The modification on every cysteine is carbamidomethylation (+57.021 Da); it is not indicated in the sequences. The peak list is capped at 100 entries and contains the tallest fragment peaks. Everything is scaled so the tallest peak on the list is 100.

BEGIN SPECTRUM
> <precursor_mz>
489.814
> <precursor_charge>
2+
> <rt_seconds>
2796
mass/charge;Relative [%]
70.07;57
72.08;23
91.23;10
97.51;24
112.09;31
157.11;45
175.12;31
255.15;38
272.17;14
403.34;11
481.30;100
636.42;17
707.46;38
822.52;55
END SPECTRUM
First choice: RPLAVVAPR - 99%
PTMs: none; Monoisotopic mass: 977.6134 Da; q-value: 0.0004; Measured neutral mass: 977.613 Da
Ions assigned: immonium P 70.07, immonium V 72.08, immonium R-NH3 112.09, y1-H2O 157.11, y1 175.12, y2-NH3 255.15, y2 272.17, precursor-NH3++ 481.30, b6 636.42, b7 707.46, y8 822.52

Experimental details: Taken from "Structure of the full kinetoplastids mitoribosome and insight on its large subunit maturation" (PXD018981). Organisms in this study: Leishmania tarentolae and Trypanosoma cruzi cruzi. Digestion of the proteins employed trypsin. Measured on Q Exactive.